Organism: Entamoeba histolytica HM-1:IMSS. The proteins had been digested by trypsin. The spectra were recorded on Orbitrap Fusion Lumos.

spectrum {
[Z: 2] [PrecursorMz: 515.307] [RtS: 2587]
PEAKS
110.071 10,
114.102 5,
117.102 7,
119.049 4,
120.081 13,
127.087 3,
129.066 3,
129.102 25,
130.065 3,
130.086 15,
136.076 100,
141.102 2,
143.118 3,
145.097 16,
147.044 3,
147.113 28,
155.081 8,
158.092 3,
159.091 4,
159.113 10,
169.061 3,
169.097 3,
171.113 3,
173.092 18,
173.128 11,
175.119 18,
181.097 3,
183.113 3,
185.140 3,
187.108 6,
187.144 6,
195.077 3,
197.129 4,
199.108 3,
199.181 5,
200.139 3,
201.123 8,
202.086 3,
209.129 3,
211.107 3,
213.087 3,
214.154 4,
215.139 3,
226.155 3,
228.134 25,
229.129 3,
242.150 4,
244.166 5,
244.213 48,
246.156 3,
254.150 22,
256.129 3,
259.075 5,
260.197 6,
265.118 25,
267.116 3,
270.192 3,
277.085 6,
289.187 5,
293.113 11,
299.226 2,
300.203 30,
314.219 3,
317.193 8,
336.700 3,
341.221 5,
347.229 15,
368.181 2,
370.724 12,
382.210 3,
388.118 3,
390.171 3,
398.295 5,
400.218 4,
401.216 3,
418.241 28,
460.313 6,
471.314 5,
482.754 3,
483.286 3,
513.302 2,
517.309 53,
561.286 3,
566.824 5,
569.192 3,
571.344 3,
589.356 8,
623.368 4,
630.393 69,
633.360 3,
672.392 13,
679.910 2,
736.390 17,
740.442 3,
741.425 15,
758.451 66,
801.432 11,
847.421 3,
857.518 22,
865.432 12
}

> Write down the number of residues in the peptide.
The peptide has 10 residues.

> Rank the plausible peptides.
ATVQLVTAAR (99%)

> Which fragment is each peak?
145.10 (a2); 155.08 (b2-H2O); 158.09 (y1-NH3); 173.09 (b2); 175.12 (y1); 229.13 (y2-NH3); 244.17 (a3); 246.16 (y2); 254.15 (b3-H2O); 317.19 (y3); 370.72 (y7-H2O++); 382.21 (b4-H2O); 400.22 (b4); 401.22 (y4-NH3); 418.24 (y4); 513.30 (b5); 517.31 (y5); 630.39 (y6); 740.44 (y7-H2O); 741.43 (y7-NH3); 758.45 (y7); 857.52 (y8)

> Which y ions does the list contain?
y1, y2, y3, y4, y5, y6, y7 and y8.

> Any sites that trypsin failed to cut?
There are none.

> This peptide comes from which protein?
I/LWEQ domain protein (EHI_003930, C4M9B6), residues 893 to 902.